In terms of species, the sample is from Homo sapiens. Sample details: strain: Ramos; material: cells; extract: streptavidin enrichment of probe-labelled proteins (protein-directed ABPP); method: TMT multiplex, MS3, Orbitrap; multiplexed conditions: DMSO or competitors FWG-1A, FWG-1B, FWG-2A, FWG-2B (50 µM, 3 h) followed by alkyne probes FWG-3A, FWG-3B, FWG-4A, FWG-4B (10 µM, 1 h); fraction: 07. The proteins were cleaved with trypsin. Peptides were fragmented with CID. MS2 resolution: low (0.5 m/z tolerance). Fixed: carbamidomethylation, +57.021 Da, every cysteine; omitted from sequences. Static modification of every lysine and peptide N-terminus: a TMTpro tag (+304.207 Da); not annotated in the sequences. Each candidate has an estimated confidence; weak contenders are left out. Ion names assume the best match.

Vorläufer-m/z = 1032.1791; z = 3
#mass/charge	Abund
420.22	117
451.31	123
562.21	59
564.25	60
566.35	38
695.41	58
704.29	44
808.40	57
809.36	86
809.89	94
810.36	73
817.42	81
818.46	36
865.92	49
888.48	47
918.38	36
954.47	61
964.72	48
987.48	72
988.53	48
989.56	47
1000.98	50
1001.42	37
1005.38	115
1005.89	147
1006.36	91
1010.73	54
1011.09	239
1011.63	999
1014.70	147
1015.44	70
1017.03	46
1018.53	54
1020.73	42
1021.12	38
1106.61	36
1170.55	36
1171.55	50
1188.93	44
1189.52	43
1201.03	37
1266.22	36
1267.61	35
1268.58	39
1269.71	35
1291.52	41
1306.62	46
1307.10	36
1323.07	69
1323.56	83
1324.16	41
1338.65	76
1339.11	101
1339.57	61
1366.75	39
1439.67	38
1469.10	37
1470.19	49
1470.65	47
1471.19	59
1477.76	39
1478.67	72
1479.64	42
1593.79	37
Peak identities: 420.22 b1, 451.31 y1, 566.35 y2, 695.41 y3, 704.29 b4, 808.40 y4, 809.89 b12 2+, 817.42 b5, 818.46 b5 isotope, 888.48 b6, 987.48 b7, 988.53 b7 isotope, 1170.55 y7, 1477.76 y10
Best hit: N(deam)NVAIAVTYNHDGSYSM(ox)QIEDK
How sure: favoured, 65%
Runners-up: NN(deam)VAIAVTYNHDGSYSM(ox)QIEDK (outside chance, 30%)
Protein: Methylcrotonoyl-CoA carboxylase subunit alpha, mitochondrial (MCCC1, Q96RQ3); Position in protein: 560-581; Measured neutral mass: 3093.515 Da